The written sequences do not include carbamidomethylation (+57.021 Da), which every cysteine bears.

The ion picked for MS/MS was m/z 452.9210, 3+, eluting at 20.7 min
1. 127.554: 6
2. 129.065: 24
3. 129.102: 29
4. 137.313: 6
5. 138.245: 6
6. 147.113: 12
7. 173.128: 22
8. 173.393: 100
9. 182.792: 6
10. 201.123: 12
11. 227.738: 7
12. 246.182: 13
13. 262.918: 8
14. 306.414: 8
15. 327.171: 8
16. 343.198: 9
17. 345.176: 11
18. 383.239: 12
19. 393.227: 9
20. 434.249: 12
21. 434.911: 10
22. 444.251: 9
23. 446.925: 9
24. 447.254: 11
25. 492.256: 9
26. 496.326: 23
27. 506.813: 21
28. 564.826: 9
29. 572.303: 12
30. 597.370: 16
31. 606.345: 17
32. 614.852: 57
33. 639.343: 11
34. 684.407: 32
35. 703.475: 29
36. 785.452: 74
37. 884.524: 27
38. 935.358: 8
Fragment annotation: 129.065 -> b2, 129.102 -> y1-18, 147.113 -> y1, 173.128 -> internal VT-28, 201.123 -> internal VT, 246.182 -> y2, 343.198 -> internal DKV, 345.176 -> internal TDK, 383.239 -> y3, 393.227 -> y7^2, 434.249 -> y8-17^2, 446.925 -> prec-18^3, 447.254 -> prec-17^3, 496.326 -> y4, 506.813 -> y9^2, 572.303 -> b6, 597.370 -> y5, 606.345 -> y11-17^2, 614.852 -> y11^2, 684.407 -> y6, 785.452 -> y7, 884.524 -> y8
Match: GATDKVTSTLHVK
Certainty: confident
Alternatives: none in contention
Precursor error: +0.2 ppm
Explained intensity: 66%
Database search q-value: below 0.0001
Source protein: YncE family protein (FEAC_11740, A0A0D8FUT1)
Residues: 295-307

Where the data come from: Species sampled: Ferrimicrobium acidiphilum DSM 19497. The peptides result from digestion with trypsin. Instrument: Orbitrap Fusion; fragmentation: HCD.